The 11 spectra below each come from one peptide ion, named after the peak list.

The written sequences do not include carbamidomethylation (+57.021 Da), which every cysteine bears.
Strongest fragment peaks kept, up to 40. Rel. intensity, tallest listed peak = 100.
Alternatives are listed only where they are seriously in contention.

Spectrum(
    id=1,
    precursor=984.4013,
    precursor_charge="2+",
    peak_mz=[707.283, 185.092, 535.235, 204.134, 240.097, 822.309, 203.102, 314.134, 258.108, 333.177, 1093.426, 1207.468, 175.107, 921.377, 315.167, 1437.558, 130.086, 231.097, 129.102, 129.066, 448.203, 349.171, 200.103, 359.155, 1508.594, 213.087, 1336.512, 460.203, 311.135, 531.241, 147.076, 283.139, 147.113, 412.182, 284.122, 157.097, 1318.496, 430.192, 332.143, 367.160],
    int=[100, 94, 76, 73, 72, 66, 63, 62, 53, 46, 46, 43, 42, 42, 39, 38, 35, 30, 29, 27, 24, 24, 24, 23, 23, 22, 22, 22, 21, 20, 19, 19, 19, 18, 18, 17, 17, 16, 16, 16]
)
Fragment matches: y1 = 147.11, y2 = 204.13, y3 = 333.18, y4 = 448.20, y5 = 535.24, y7 = 707.28, y8 = 822.31, y9 = 921.38, y11 = 1093.43, y12 = 1207.47, y13 = 1336.51, y14 = 1437.56, y15 = 1508.59, b2 = 203.10, b3 = 332.14, b4 = 460.20, b5 = 531.24, y1-H2O = 129.10, y1-NH3 = 130.09, y3-H2O = 315.17, y4-H2O = 430.19, y13-H2O = 1318.50, b2-H2O = 185.09, b3-H2O = 314.13, a2 = 175.11, int(QA) = 200.10, int(TE-H2O) = 213.09, int(TE) = 231.10, int(EQ-H2O) = 240.10, int(EQ) = 258.11, int(TEQ) = 359.16
Candidate: TTEQATENGDVDGDSDEGK
Match confidence: 99%

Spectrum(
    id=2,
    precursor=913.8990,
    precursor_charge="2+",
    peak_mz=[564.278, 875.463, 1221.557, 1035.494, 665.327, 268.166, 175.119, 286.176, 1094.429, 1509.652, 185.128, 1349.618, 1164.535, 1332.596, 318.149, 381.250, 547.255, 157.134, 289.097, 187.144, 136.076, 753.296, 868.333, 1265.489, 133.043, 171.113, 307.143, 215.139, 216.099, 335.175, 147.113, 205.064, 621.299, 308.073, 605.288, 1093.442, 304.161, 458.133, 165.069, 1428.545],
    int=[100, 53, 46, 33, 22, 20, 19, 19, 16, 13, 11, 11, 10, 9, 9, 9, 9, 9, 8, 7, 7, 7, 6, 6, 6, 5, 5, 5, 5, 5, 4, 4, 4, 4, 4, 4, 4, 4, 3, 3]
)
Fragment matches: y1 = 175.12, y2 = 304.16, y4 = 564.28, y5 = 665.33, y7 = 875.46, y8 = 1035.49, y9 = 1164.54, y10 = 1221.56, y11 = 1349.62, y12 = 1509.65, b2 = 171.11, b3 = 318.15, y4-NH3 = 547.26, y11-NH3 = 1332.60, int(LT-CO) = 187.14, int(GM(+15.99)) = 205.06, int(LT) = 215.14, int(CQ) = 289.10, int(M(+15.99)C) = 308.07, imm(C(cam)) = 133.04, imm(Y) = 136.08
Candidate: IGM(+15.99)CQGECPLTPYER
Match confidence: 99%

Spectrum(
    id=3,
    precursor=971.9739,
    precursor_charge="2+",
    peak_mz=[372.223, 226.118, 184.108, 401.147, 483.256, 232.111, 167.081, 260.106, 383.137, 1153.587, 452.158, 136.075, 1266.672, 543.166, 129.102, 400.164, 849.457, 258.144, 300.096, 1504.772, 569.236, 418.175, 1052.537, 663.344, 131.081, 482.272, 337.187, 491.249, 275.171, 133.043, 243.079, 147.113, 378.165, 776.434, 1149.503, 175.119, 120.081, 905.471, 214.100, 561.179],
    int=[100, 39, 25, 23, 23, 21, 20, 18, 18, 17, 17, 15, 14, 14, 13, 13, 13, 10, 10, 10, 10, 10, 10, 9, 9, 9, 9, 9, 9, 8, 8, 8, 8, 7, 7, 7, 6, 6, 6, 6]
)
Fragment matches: y1 = 147.11, y2 = 275.17, y3 = 372.22, y5 = 663.34, y6 = 776.43, y7 = 905.47, y8 = 1052.54, y9 = 1153.59, y10 = 1266.67, b2 = 260.11, b4 = 418.18, y1-H2O = 129.10, y2-NH3 = 258.14, y4-H2O = 482.27, y4-NH3 = 483.26, b2-NH3 = 243.08, b4-H2O = 400.16, b4-NH3 = 401.15, b5-NH3 = 561.18, b10-H2O = 1149.50, a2 = 232.11, int(QP) = 226.12, int(TFE) = 378.17, int(LTFE) = 491.25, imm(F) = 120.08, imm(C(cam)) = 133.04, imm(Y) = 136.08
Candidate: QMGTCVLTFELYQPQK
Match confidence: 99%
Protein match: Uncharacterized protein LOC118267657 (LOC118267657, A0A9R0D2G6)

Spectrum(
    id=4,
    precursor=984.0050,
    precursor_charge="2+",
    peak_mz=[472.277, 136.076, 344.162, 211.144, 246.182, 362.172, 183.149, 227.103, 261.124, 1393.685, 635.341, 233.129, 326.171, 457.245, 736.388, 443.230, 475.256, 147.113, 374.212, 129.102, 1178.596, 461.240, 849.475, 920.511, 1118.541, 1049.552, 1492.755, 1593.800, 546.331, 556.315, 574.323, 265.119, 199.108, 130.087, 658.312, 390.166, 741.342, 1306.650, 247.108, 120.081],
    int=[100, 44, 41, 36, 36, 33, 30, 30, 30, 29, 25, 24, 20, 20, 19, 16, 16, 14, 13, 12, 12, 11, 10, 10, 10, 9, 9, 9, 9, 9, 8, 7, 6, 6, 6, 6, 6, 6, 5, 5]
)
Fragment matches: y1 = 147.11, y2 = 246.18, y4 = 472.28, y5 = 635.34, y6 = 736.39, y7 = 849.48, y8 = 920.51, y9 = 1049.55, y10 = 1178.60, y11 = 1306.65, y12 = 1393.69, y13 = 1492.76, y14 = 1593.80, b2 = 211.14, b3 = 374.21, b4 = 475.26, b5 = 574.32, b10 = 1118.54, y1-H2O = 129.10, y1-NH3 = 130.09, b4-H2O = 457.25, b5-H2O = 556.32, a2 = 183.15, a5 = 546.33, int(PE-CO) = 199.11, int(PE) = 227.10, int(PY-CO) = 233.13, int(YT-H2O) = 247.11, int(PY) = 261.12, int(YT) = 265.12, int(PEV) = 326.17, int(PYT-H2O) = 344.16, int(PYT) = 362.17, int(YPE) = 390.17, int(PYTV) = 461.24, imm(Y) = 136.08
Candidate: LPYTVSQEEALTYPEVK
Match confidence: 99%

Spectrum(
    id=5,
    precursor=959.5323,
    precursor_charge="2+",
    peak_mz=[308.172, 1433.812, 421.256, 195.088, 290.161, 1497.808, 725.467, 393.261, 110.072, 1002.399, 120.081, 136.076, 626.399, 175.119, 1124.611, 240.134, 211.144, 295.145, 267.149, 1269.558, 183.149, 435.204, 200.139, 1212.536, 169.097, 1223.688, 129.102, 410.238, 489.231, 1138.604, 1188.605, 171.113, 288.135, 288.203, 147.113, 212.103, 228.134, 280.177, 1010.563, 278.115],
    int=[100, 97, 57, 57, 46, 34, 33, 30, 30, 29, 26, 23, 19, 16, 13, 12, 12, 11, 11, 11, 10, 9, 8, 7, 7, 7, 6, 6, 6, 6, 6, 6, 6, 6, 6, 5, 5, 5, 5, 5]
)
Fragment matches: y1 = 175.12, y6 = 626.40, y7 = 725.47, y11 = 1188.61, y14 = 1497.81, b2 = 195.09, b3 = 308.17, b4 = 421.26, y10-CH4SO = 1010.56, y11-CH4SO = 1124.61, y14-CH4SO = 1433.81, b3-H2O = 290.16, a3 = 280.18, a4 = 393.26, int(GL) = 171.11, int(IP-CO) = 183.15, int(IP) = 211.14, imm(H) = 110.07
Candidate: HGLIPLVNSM(+15.99)DVPGILAR
Match confidence: 90%

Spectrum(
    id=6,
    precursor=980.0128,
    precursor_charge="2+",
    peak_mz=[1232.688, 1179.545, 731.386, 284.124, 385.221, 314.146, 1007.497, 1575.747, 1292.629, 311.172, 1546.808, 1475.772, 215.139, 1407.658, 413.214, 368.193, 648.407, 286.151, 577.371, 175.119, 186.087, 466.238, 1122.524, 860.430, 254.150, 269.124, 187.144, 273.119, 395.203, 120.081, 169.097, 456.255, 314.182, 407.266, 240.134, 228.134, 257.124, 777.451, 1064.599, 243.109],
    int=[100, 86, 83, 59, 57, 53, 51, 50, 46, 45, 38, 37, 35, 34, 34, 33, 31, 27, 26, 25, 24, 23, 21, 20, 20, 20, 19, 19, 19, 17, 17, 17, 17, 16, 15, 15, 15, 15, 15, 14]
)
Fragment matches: y3 = 407.27, y5 = 577.37, y6 = 648.41, y7 = 777.45, y10 = 1064.60, y12 = 1232.69, y15 = 1475.77, y16 = 1546.81, b3 = 186.09, b4 = 257.12, b5 = 314.15, b6 = 413.21, b6-H2O = 395.20, b7-H2O = 466.24, a5 = 286.15, a6 = 385.22, int(AGV) = 228.13, int(GGAG) = 243.11, int(GEP) = 284.12, imm(F) = 120.08
Candidate: AGGAGVAGGEPASSLEAGLFLK
Match confidence: 99%
Protein match: [histone H3]-trimethyl-L-lysine(4) demethylase (SFRICE_002305, A0A2H1W9J5)

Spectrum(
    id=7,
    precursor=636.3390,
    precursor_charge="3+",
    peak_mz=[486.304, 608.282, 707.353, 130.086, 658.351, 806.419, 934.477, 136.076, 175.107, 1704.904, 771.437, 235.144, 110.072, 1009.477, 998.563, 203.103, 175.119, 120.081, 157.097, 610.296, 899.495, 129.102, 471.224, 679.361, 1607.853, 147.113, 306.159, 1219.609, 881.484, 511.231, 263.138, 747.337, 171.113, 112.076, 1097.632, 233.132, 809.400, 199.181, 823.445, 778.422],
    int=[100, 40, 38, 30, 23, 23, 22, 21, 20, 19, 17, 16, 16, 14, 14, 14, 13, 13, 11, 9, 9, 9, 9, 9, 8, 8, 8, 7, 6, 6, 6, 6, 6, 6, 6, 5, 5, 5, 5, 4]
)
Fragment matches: y1 = 175.12, y4 = 486.30, y6 = 658.35, y7 = 771.44, y8 = 899.50, y9 = 998.56, y10 = 1097.63, y14 = 1607.85, y15 = 1704.90, b2 = 203.10, y4-NH3++ = 235.14, y8-H2O = 881.48, a2 = 175.11, int(IG) = 171.11, int(PPFE) = 471.22, int(PFEH) = 511.23, int(PPFEH) = 608.28, int(PFEHV) = 610.30, int(PPFEHV) = 707.35, imm(H) = 110.07, imm(F) = 120.08
Candidate: TTPPFEHVVQIGDPTLR
Match confidence: 99%
Protein match: Peptide deformylase (LOC126912749, A0A2H1V332)

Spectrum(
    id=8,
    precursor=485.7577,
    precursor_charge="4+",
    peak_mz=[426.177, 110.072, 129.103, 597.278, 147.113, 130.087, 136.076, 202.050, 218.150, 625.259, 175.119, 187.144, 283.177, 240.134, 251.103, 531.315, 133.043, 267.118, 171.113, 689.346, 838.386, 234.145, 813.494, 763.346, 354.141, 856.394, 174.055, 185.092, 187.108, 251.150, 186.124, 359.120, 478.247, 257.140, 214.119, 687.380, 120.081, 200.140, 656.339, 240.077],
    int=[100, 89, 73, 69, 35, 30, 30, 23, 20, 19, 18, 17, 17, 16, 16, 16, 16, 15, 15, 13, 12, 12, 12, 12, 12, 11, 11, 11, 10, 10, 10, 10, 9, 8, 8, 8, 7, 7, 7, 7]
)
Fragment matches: y1 = 147.11, y2 = 234.15, y5 = 531.32, y8 = 813.49, y1-H2O = 129.10, y1-NH3 = 130.09, b2-NH3 = 240.13, b2-H2O++ = 120.08, int(PGK) = 283.18, imm(H) = 110.07, imm(C(cam)) = 133.04
Candidate: KQM(+15.99)VCDVLHPGKPTVSK
Match confidence: 90%
Protein match: Small ribosomal subunit protein eS24 (RpS24, Q962Q6)

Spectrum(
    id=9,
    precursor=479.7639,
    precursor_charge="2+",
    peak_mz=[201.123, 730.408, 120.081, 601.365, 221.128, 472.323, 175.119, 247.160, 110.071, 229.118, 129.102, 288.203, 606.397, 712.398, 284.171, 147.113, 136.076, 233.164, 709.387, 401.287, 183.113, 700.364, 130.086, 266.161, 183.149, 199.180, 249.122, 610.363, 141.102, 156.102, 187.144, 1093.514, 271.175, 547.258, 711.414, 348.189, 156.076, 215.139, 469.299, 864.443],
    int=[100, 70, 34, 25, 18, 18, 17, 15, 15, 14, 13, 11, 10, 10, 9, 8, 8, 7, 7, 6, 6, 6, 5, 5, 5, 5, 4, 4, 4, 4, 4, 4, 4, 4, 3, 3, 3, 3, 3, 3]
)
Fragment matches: y1 = 175.12, y2 = 288.20, y3 = 401.29, y4 = 472.32, y5 = 601.37, y6 = 730.41, b2 = 229.12, y2-NH3 = 271.18, y6-H2O = 712.40, a2 = 201.12
Candidate: DIEEALLR
Match confidence: 99%

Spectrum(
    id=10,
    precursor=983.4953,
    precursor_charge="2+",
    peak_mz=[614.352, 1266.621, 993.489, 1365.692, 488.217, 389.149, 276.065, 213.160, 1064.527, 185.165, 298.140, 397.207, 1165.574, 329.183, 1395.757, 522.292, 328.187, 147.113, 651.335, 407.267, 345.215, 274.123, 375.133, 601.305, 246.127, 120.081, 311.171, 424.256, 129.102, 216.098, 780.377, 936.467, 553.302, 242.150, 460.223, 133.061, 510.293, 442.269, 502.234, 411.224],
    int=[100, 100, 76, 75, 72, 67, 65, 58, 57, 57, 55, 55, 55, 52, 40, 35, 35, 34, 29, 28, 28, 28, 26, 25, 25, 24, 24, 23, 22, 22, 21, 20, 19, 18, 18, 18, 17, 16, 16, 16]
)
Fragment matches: y1 = 147.11, y3 = 407.27, y4 = 522.29, y5 = 651.34, y6 = 780.38, y8 = 936.47, y9 = 993.49, y10 = 1064.53, y11 = 1165.57, y12 = 1266.62, y13 = 1365.69, b2 = 213.16, b3 = 328.19, b4 = 488.22, b5 = 601.31, y1-H2O = 129.10, a2 = 185.17, a4 = 460.22, int(CI-CO) = 246.13, int(CI) = 274.12, int(DC) = 276.07, int(VDC) = 375.13, int(DCI) = 389.15, imm(F) = 120.08
Candidate: LVDCIVTTAGGVEEDFIK
Match confidence: 99%

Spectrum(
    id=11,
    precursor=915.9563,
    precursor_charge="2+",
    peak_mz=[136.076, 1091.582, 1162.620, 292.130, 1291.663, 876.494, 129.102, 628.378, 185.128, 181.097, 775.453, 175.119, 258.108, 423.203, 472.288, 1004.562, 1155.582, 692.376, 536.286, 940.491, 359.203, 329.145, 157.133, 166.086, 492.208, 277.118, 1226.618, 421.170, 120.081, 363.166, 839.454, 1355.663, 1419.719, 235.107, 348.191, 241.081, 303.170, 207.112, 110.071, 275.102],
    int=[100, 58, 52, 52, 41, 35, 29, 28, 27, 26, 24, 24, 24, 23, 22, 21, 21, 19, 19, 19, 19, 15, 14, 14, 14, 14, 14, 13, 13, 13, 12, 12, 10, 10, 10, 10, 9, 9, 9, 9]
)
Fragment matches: y1 = 175.12, y3 = 423.20, y4 = 536.29, y6 = 692.38, y8 = 940.49, y10 = 1155.58, y11 = 1226.62, y12 = 1355.66, b2 = 185.13, b3 = 348.19, y3-CH4SO = 359.20, y4-CH4SO = 472.29, y6-CH4SO = 628.38, y8-CH4SO = 876.49, y10-CH4SO = 1091.58, y11-CH4SO = 1162.62, y12-CH4SO = 1291.66, y13-CH4SO = 1419.72, a2 = 157.13, int(QEA) = 329.15, int(AYQ) = 363.17, int(YQE) = 421.17, int(AYQE) = 492.21, imm(F) = 120.08, imm(Y) = 136.08
Candidate: IAYQEASQTFGVITM(+15.99)R
Match confidence: 99%

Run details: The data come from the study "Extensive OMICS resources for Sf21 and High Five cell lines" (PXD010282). Species listed for the study: Spodoptera frugiperda and Trichoplusia ni. Cell pellets lysed by sonication in RapiGest, reduced/alkylated, TCA precipitated, LysC/trypsin digested, HLB desalted, offline high-pH RP fractionation into 10 pooled fractions; nanoLC-MS/MS DDA HCD on Orbitrap Fusion Lumos. Peptides were generated by digestion with trypsin. The software merged each recognised isotope cluster into one peak at charge 1.